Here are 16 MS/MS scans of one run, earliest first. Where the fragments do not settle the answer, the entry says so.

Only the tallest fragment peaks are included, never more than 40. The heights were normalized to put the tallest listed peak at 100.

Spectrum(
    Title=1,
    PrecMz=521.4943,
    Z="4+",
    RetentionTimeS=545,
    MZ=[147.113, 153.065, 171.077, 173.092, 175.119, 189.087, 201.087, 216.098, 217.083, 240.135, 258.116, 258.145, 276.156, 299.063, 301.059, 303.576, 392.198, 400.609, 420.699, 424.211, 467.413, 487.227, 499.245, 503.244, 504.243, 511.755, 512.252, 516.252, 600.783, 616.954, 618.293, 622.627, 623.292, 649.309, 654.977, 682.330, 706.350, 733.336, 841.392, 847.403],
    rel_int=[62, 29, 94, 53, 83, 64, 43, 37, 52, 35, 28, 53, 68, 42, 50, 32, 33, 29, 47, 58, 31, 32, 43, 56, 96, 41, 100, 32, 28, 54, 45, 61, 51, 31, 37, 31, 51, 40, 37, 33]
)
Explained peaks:
* 147.113 = y1
* 189.087 = a2
* 217.083 = b2
* 258.145 = y2-H2O
* 276.156 = y2
* 424.211 = y7 2+
* 618.293 = y11 2+
* 622.627 = y17 3+
* 733.336 = y13 2+
Best match: TDGSQKTESTAEGKEQEEK with an M+1 precursor
Reliability: very likely
Bond coverage: 6 of 18 | Protein match: Matrin 3 (MATR3, A0AAA9TE63) | Protein's organism: Bos taurus

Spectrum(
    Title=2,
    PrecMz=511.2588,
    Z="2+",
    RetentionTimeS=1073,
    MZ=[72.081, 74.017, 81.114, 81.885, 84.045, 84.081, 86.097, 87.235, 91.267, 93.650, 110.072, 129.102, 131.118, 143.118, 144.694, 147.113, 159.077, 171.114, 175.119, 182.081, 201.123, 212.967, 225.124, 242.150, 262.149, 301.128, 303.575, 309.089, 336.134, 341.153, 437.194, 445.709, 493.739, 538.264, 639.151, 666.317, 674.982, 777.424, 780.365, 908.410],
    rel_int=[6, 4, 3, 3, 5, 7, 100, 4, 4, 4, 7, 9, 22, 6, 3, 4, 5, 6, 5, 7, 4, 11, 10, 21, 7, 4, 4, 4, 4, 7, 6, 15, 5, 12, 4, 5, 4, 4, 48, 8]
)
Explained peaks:
* 84.045 = imm(Q-NH3)
* 86.097 = imm(L/I)
* 175.119 = y1
* 225.124 = b2-NH3
* 242.150 = b2
* 262.149 = y2
* 445.709 = y7-H2O 2+
* 538.264 = y4
* 666.317 = y5
* 780.365 = y6
* 908.410 = y7
Best match: IQNQLM[+31.9898]SR
Reliability: very likely
Bond coverage: 6 of 7 | Protein match: Aminopeptidase N (ANPEP, P79098) | Protein's organism: Bos taurus

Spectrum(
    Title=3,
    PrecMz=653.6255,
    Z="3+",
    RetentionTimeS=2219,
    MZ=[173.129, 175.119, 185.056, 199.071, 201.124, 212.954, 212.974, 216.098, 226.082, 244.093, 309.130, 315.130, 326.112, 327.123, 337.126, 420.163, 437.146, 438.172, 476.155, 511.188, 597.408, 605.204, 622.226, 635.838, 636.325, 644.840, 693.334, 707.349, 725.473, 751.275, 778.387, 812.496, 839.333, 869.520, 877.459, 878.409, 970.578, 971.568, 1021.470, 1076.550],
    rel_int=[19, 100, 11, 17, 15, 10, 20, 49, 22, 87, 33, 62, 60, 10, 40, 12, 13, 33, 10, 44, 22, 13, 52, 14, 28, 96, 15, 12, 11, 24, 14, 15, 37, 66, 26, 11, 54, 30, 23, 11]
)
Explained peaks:
* 175.119 = y1
* 216.098 = a2
* 226.082 = b2-H2O
* 244.093 = b2
* 315.130 = b3
* 326.112 = y2
* 420.163 = y7 2+
* 437.146 = y3-NH3
* 511.188 = y4
* 622.226 = y5-H2O
* 751.275 = y6-NH3
* 839.333 = y7
* 1021.470 = b10
Best match: NEAIQAAHDAVAQEGQC[+47.9847]R
Reliability: toss-up

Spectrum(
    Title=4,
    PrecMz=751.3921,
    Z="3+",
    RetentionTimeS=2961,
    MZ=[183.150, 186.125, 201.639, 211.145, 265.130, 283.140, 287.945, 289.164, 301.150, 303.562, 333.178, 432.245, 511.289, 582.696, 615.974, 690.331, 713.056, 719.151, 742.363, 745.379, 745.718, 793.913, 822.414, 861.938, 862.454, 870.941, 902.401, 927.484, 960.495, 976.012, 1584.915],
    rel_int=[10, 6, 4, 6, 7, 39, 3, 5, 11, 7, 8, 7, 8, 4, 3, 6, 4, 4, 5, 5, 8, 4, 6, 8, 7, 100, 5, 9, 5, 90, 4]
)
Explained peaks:
* 183.150 = int. PL-CO
* 186.125 = int. GK
* 211.145 = int. PL
* 283.140 = b3-H2O
* 301.150 = b3
* 333.178 = y3
* 432.245 = y4
* 511.289 = b5
* 690.331 = y6
* 745.379 = precursor-NH3 3+
* 745.718 = precursor-NH3 3+ isotope
* 793.913 = y14 2+
* 822.414 = y15 2+
* 861.938 = y16-H2O 2+
* 870.941 = y16 2+
* 927.484 = y17 2+
* 976.012 = y18 2+
Best match: N[+0.9840]GKPLPGSLQSLRPDEEVGEK with an M+1 precursor
Reliability: very likely
Bond coverage: 8 of 20 | Protein match: Solute carrier family 22 member 2 (SLC22A2, E1BHW6) | Protein's organism: Bos taurus

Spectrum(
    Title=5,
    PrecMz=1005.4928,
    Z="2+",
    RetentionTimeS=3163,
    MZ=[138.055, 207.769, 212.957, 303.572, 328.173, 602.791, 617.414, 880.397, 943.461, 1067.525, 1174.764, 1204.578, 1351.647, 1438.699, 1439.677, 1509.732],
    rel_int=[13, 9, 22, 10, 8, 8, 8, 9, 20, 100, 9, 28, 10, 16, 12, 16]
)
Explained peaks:
* 602.791 = y9 2+
* 943.461 = b10
* 1067.525 = y8
* 1204.578 = y9
* 1351.647 = y10
* 1438.699 = y11
* 1509.732 = y12
Best match: SGVGSLASFHPQQFQYTR
Reliability: very likely
Bond coverage: 5 of 17 | Protein match: Phytanoyl-CoA dioxygenase, peroxisomal (PHYH, O18778) | Protein's organism: Bos taurus

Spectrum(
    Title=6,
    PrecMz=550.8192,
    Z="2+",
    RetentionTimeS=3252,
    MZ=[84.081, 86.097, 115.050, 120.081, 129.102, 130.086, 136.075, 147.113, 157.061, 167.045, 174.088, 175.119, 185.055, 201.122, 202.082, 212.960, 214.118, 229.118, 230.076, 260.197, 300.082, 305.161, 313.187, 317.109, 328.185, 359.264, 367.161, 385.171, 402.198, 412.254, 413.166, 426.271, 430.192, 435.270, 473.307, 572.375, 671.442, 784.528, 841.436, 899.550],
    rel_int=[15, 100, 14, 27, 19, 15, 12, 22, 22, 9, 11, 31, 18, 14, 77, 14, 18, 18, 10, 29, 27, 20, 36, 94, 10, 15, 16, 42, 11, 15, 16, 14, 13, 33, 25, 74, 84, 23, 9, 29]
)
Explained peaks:
* 84.081 = imm(K-NH3)
* 86.097 = imm(L/I)
* 129.102 = y1-H2O
* 130.086 = y1-NH3
* 147.113 = y1
* 174.088 = a2
* 185.055 = b2-NH3
* 201.122 = int. DL-CO
* 202.082 = b2
* 214.118 = int. VN
* 229.118 = int. DL
* 230.076 = int. ND
* 260.197 = y2
* 300.082 = b3-NH3
* 313.187 = int. VVN
* 317.109 = b3
* 328.185 = int. DLV
* 359.264 = y3
* 402.198 = a4
* 412.254 = int. VVNV
* 413.166 = b4-NH3
* 426.271 = int. LVVN
* 430.192 = b4
* 473.307 = y4
* 572.375 = y5
* 671.442 = y6
* 784.528 = y7
* 841.436 = b8
* 899.550 = y8
Best match: SNDLVVNVLK
Reliability: near certain
Bond coverage: 8 of 9

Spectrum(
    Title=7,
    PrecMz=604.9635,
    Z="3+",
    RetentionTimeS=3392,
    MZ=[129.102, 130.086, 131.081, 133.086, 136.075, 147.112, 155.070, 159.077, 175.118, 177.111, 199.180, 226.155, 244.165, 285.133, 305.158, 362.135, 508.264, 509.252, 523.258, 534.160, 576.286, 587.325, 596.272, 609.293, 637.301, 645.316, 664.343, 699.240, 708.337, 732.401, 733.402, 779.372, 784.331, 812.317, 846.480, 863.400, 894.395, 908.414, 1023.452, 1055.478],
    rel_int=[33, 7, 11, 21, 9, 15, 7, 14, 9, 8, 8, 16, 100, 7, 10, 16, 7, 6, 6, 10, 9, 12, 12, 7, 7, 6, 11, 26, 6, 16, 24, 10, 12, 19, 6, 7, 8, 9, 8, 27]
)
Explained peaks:
* 129.102 = y1-H2O
* 130.086 = y1-NH3
* 131.081 = a2
* 147.112 = y1
* 159.077 = b2
* 226.155 = y2-H2O
* 244.165 = y2
* 645.316 = b7
* 664.343 = y5
* 779.372 = y6
* 908.414 = y7
* 1055.478 = y8
Best match: ASSTANLIFEDC[+47.9847]RIPK
Reliability: very likely
Bond coverage: 8 of 15 | Protein match: Short-chain specific acyl-CoA dehydrogenase, mitochondrial (ACADS, A0AAA9SUD1) | Protein's organism: Bos taurus

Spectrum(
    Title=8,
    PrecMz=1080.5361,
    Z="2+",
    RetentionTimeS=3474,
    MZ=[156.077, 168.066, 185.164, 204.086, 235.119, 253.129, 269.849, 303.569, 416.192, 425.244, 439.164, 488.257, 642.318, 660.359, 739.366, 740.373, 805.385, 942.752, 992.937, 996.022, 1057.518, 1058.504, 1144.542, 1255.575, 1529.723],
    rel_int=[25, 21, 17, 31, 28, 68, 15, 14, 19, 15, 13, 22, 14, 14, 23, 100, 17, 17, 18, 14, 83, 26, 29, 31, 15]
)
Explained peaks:
* 156.077 = y1
* 185.164 = a2
* 235.119 = y2-H2O
* 253.129 = y2
* 416.192 = y3
* 425.244 = b4-H2O
* 740.373 = y6
* 1057.518 = y9
* 1144.542 = y10
* 1255.575 = y11-NH3
Best match: VLTESTGSIQSPGYPNIYPH
Reliability: very likely
Bond coverage: 6 of 19 | Protein match: Cubilin (CUBN, F1MKV7) | Protein's organism: Bos taurus

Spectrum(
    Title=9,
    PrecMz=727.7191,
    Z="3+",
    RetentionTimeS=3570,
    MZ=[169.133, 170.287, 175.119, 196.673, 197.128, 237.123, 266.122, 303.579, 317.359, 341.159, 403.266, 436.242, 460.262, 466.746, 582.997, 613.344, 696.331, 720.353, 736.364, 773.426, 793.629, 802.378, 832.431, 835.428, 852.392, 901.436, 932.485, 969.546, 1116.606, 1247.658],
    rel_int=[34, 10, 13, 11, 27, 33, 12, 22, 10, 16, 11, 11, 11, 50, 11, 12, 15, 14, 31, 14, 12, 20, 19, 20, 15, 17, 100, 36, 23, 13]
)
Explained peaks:
* 169.133 = int. PV-CO
* 197.128 = int. PV
* 466.746 = y9 2+
* 736.364 = y7
* 773.426 = b8
* 835.428 = y8
* 932.485 = y9
* 969.546 = b10
* 1116.606 = b11
* 1247.658 = b12
Best match: LPHGPVATPVFMPVGTQATMK with an M+2 precursor
Reliability: very likely
Bond coverage: 6 of 20 | Protein match: Queuine tRNA-ribosyltransferase catalytic subunit 1 (QTRT1, F1MCU6) | Protein's organism: Bos taurus

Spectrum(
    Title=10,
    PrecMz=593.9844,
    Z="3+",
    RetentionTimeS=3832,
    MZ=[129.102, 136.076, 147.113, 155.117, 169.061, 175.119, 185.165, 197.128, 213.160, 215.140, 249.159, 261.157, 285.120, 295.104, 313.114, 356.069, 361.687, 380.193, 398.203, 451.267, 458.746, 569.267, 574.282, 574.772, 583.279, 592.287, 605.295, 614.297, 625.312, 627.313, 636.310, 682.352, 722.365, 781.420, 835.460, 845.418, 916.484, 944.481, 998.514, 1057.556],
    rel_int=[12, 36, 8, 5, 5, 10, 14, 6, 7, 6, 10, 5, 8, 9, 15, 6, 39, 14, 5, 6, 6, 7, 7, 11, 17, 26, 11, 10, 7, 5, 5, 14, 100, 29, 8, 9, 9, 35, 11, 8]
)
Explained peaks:
* 136.076 = imm(Y)
* 175.119 = y1
* 185.165 = int. LV-CO
* 213.160 = int. LV
* 361.687 = y5 2+
* 451.267 = y3
* 569.267 = b5
* 625.312 = y4
* 682.352 = b6
* 722.365 = y5
* 781.420 = b7
* 916.484 = a8
* 944.481 = b8
* 998.514 = y7
Best match: GPREELVYLPC[+71.0371]IYR with an M+1 precursor
Reliability: near certain
Bond coverage: 8 of 13 | Protein match: Methanethiol oxidase (SELENBP1, Q2KJ32) | Protein's organism: Bos taurus

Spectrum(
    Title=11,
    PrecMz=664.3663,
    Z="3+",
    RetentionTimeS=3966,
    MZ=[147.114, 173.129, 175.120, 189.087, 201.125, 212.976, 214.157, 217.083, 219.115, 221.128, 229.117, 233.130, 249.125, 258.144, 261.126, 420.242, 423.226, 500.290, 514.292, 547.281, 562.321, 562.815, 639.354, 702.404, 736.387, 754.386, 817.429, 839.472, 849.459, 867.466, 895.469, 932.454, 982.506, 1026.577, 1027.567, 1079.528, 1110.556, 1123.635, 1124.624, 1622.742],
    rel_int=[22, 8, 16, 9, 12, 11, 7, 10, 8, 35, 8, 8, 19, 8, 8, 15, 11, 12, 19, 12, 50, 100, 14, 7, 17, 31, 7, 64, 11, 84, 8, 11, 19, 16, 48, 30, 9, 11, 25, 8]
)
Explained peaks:
* 147.114 = y1
* 201.125 = a2
* 229.117 = b2
* 258.144 = a3
* 423.226 = int. PPLD
* 514.292 = y9 2+
* 562.815 = y10 2+
* 702.404 = y6
* 736.387 = b8-H2O
* 754.386 = b8
* 817.429 = y7
* 839.472 = a9
* 849.459 = b9-H2O
* 867.466 = b9
* 1027.567 = y9
* 1124.624 = y10
Best match: VEGRPGASLPPLDLQ[+0.9840]ALEK
Reliability: very likely
Bond coverage: 7 of 18 | Protein match: Pyruvate carboxylase, mitochondrial (PC, Q29RK2) | Protein's organism: Bos taurus

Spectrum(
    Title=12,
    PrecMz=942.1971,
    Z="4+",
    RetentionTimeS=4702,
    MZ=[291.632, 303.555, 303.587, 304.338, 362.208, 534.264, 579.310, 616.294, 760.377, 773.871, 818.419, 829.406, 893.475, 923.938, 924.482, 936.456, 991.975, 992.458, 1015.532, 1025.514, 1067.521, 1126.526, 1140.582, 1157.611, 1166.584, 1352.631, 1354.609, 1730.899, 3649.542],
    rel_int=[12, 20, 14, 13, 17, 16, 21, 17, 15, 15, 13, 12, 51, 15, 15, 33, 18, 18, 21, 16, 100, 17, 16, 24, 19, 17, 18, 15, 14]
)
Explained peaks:
* 362.208 = b3
* 534.264 = y10 2+
* 579.310 = y5
* 773.871 = b14 2+
* 893.475 = y9
* 1025.514 = b9
* 1067.521 = y10
* 1166.584 = y11
Best match: VVYFTDGSRPYGGFIASYTSNEDAVC[+71.0371]GGSLTSFPK with an M+2 precursor
Reliability: toss-up

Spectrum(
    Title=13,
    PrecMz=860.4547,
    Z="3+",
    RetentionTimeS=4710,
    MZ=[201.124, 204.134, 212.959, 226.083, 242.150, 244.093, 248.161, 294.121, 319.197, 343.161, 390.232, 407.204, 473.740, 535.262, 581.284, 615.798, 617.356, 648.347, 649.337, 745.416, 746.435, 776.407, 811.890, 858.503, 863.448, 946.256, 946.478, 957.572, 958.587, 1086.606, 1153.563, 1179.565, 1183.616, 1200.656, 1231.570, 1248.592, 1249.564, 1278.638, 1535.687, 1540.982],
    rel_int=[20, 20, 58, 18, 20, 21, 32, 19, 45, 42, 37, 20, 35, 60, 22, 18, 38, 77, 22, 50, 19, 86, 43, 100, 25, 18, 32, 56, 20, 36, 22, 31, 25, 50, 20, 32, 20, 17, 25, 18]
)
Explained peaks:
* 201.124 = int. SL
* 226.083 = int. NE-H2O
* 242.150 = int. LQ
* 244.093 = int. NE
* 248.161 = y2
* 294.121 = b2
* 319.197 = y3
* 343.161 = int. NEV
* 390.232 = y4
* 407.204 = b3
* 473.740 = b8-H2O 2+
* 535.262 = b4
* 581.284 = b10-H2O 2+
* 617.356 = y6
* 648.347 = b5
* 745.416 = y7
* 776.407 = b6
* 811.890 = b14 2+
* 858.503 = y8
* 863.448 = b7
* 946.478 = b8-H2O
* 957.572 = y9
* 1086.606 = y10
* 1179.565 = b10
* 1183.616 = y11-NH3
* 1200.656 = y11
* 1248.592 = b11-H2O
* 1249.564 = b11-NH3
Best match: [+27.9949]-QHLQIQSTQSSLNEVIQNLAATK
Reliability: very likely
Bond coverage: 16 of 22

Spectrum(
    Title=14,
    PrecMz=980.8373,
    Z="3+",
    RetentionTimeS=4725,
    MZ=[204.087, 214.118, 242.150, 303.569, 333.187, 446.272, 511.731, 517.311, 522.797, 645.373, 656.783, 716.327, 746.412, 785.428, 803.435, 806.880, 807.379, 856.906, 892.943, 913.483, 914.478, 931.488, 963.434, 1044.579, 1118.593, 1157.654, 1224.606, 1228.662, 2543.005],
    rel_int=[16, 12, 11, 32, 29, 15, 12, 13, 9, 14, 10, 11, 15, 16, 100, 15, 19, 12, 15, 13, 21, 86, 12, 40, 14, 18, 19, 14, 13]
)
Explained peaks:
* 242.150 = int. LQ
* 333.187 = y3
* 446.272 = y4
* 517.311 = y5
* 522.797 = y10 2+
* 645.373 = y6
* 716.327 = b14-H2O 2+
* 746.412 = y7
* 785.428 = y8-H2O
* 803.435 = y8
* 806.880 = b15 2+
* 807.379 = b15 2+ isotope
* 913.483 = y9-H2O
* 914.478 = y9-NH3
* 931.488 = y9
* 1044.579 = y10
* 1157.654 = y11
Best match: EASEAELGLVHSPEYVALLQGTQALGTR with an M+1 precursor
Reliability: very likely
Bond coverage: 10 of 27 | Protein match: Histone deacetylase 10 (HDAC10, G5E5E4) | Protein's organism: Bos taurus

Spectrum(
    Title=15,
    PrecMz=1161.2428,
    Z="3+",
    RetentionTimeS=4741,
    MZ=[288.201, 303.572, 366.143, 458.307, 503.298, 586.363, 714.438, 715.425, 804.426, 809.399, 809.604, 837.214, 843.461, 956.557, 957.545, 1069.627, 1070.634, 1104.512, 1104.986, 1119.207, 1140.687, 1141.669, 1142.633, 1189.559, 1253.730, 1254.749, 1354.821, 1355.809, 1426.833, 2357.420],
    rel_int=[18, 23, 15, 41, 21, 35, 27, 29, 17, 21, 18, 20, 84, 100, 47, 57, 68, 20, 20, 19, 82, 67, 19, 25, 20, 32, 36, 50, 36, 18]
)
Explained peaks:
* 288.201 = y2
* 458.307 = y4
* 586.363 = y5
* 714.438 = y6
* 843.461 = y7
* 956.557 = y8
* 1069.627 = y9
* 1070.634 = y9 isotope
* 1104.986 = b20-H2O 2+
* 1140.687 = y10
* 1354.821 = y12
Best match: LC[+71.0371]QPEGIHIC[+71.0371]DGTEAEN[+0.9840]TATLALLEQQGLIR with an M+2 precursor
Reliability: likely
Close rivals: LC[+71.0371]Q[+0.9840]PEGIHIC[+71.0371]DGTEAENTATLALLEQQGLIR with an M+2 precursor - long shot; LC[+71.0371]QPEGIHIC[+71.0371]DGTEAENTATLALLEQQGLIR with an M+3 precursor - long shot
Protein match: Phosphoenolpyruvate carboxykinase [GTP], mitochondrial (PCK2, F1MDS3) | Protein's organism: Bos taurus

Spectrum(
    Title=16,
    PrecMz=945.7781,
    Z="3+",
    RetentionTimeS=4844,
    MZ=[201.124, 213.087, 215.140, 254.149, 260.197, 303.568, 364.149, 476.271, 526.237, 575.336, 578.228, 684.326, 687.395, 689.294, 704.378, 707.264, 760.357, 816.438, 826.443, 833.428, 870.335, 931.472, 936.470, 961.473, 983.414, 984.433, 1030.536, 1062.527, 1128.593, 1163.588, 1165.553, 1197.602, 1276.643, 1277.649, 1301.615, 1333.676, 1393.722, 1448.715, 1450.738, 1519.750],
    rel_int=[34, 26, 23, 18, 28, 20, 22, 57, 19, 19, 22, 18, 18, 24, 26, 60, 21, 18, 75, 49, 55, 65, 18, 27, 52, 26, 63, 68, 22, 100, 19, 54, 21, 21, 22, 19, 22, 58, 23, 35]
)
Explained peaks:
* 201.124 = b2
* 213.087 = int. PD
* 215.140 = int. LT
* 260.197 = y2
* 364.149 = int. YAE
* 476.271 = y4
* 526.237 = b5-H2O
* 575.336 = y5
* 578.228 = int. PDMYA
* 689.294 = b6-H2O
* 704.378 = y6
* 833.428 = y7
* 961.473 = y8
* 1062.527 = y9
* 1163.588 = y10
* 1276.643 = y11
* 1277.649 = y11 isotope
* 1333.676 = y12
* 1448.715 = y13
* 1519.750 = y14
Best match: SIPDMYAEYLMAN[+0.9840]GLTTQEEVSEIK with an M+2 precursor
Reliability: very likely
Bond coverage: 13 of 24 | Protein match: 2-oxoadipate dehydrogenase complex component E1 (DHTKD1, A0A3Q1M6S6) | Protein's organism: Bos taurus

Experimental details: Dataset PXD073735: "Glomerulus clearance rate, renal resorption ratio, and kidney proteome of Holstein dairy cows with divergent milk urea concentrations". Source organism: Bos taurus. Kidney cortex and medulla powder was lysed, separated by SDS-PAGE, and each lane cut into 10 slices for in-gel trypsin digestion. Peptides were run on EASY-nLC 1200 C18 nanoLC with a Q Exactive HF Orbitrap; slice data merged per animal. Conditions of this sample: strain: German Holstein; material: kidney cortex and medulla; medium: total mixed ration, 15% crude protein. The proteins had been digested by trypsin. Mass spectrometer: Q Exactive HF.